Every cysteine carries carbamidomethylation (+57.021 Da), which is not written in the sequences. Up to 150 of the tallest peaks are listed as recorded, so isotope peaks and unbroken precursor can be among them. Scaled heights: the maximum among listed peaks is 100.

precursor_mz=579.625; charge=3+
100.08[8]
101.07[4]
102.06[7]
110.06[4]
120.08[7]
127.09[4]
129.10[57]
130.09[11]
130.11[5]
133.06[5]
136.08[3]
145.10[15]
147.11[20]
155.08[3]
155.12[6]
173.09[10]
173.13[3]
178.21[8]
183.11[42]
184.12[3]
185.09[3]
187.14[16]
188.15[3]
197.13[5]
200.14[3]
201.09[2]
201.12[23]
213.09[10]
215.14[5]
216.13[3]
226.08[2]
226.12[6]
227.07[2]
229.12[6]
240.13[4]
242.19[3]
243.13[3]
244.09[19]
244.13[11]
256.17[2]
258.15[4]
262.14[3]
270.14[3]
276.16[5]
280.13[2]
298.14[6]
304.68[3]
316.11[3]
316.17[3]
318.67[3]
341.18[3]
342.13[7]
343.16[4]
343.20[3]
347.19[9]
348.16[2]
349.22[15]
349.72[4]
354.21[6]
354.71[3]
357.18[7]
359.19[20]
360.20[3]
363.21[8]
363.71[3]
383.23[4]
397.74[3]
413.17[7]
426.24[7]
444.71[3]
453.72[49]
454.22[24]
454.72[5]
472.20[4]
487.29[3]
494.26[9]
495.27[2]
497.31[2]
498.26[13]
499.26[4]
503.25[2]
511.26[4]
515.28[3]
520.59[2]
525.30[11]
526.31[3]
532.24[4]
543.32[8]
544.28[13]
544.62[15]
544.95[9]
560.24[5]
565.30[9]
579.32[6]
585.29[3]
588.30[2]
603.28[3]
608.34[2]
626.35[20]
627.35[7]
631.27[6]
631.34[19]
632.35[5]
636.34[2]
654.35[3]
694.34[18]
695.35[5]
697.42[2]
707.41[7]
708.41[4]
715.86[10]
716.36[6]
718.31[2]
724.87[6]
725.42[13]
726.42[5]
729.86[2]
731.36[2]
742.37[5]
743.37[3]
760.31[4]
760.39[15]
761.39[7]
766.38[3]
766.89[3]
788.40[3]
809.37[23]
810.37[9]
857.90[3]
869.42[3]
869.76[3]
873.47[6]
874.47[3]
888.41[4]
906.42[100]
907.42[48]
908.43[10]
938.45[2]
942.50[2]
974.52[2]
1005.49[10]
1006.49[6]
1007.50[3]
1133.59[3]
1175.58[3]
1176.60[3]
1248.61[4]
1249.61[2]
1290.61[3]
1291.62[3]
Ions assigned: 102.06 (immonium E) | 120.08 (immonium F) | 129.10 (y1-H2O) | 130.09 (y1-NH3) | 130.11 (y1-H2O isotope) | 147.11 (y1) | 258.15 (y2-H2O) | 276.16 (y2) | 316.11 (internal-DEA) | 342.13 (internal-PDE) | 343.20 (internal-DKV) | 347.19 (y3) | 348.16 (a3) | 413.17 (internal-PDEA) | 444.71 (y8-H2O 2+) | 453.72 (y8 2+) | 454.22 (y8 2+ isotope) | 454.72 (y8 2+ 2nd isotope) | 494.26 (y4) | 495.27 (y4 isotope) | 503.25 (y9 2+) | 560.24 (internal-PDEAF) | 565.30 (y5) | 631.27 (internal-PDEAFA) | 694.34 (y6) | 695.35 (y6 isotope) | 715.86 (y13-H2O 2+) | 716.36 (y13-H2O 2+ isotope) | 724.87 (y13 2+) | 731.36 (b13 2+) | 809.37 (y7) | 810.37 (y7 isotope) | 888.41 (y8-H2O) | 906.42 (y8) | 907.42 (y8 isotope) | 908.43 (y8 2nd isotope) | 1005.49 (y9) | 1006.49 (y9 isotope) | 1007.50 (y9 2nd isotope) | 1133.59 (y10) | 1248.61 (y11) | 1249.61 (y11 isotope)
Candidate sequences:
1. [+42.0106]-VM[+15.9949]SIDKVPDEAFAEK, 90%
Mods: acetylation on the N-terminus and oxidation on M2 | Formula: C76H121N17O27S | Calculated mass: 1735.8339 Da | Share of listed intensity explained: 45% | Bond coverage: 12 of 14 | Stretches of unproven order: V1-M2, S3-I4

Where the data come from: The biological source of the sample is Borreliella burgdorferi. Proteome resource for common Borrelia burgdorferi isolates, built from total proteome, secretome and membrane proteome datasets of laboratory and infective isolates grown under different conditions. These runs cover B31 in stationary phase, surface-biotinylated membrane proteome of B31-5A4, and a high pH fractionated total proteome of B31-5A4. Sample details: run type: fraction series; strain: B31-5A4; extract: total proteome, high pH reversed-phase fractionation; fraction: fraction 10.